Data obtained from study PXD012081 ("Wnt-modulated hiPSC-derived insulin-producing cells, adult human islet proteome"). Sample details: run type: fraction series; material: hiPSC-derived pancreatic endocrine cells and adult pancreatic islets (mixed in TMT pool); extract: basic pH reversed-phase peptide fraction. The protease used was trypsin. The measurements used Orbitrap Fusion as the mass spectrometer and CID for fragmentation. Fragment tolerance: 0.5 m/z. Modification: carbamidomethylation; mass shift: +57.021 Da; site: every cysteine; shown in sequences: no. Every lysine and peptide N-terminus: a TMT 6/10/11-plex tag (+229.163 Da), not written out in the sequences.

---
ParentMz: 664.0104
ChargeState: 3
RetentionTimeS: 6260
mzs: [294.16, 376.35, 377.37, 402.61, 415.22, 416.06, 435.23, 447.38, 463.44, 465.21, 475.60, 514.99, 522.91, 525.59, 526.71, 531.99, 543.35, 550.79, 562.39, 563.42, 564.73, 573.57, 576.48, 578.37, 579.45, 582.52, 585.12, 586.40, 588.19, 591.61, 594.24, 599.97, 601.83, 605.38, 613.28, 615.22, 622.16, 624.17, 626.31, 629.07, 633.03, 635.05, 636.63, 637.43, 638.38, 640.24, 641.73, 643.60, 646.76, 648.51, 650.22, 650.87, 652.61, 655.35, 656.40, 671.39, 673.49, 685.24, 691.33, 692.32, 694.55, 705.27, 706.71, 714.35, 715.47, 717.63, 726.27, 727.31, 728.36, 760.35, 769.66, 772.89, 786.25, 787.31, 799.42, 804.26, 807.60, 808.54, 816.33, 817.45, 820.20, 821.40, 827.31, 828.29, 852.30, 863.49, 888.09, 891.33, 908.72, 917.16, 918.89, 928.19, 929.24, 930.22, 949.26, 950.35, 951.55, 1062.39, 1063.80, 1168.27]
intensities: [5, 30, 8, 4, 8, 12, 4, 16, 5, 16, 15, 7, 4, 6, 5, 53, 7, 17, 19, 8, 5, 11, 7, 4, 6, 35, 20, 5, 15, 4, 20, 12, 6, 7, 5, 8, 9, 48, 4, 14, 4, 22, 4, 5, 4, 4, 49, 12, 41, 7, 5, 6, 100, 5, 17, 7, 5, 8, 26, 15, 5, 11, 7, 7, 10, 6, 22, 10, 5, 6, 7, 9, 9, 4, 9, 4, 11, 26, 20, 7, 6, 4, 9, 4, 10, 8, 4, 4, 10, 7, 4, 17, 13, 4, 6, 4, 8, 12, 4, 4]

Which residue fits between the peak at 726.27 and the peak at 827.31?
That is a gap of 101.04, so it matches threonine (T) (residue mass 101.05).

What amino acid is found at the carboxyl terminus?
It is arginine (R).

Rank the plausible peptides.
TAPTGEYLTTGSFM(ox)IR (near certain, 98%)

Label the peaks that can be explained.
435.23 (y3), 465.21 (y8++), 531.99 (b8++), 582.52 (b9++), 652.61 (b11-H2O++), 705.27 (b12++), 726.27 (y6), 727.31 (y6 isotope), 827.31 (y7), 828.29 (y7 isotope), 852.30 (b14++), 908.72 (b15++), 928.19 (y8), 1062.39 (b8)

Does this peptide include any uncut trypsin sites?
It has none.

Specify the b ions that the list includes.
b8, b9, b12, b14 and b15.

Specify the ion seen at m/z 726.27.
Peak at m/z 726.27, assigned y6: the last 6 residues (GSFMIR), charge 1+.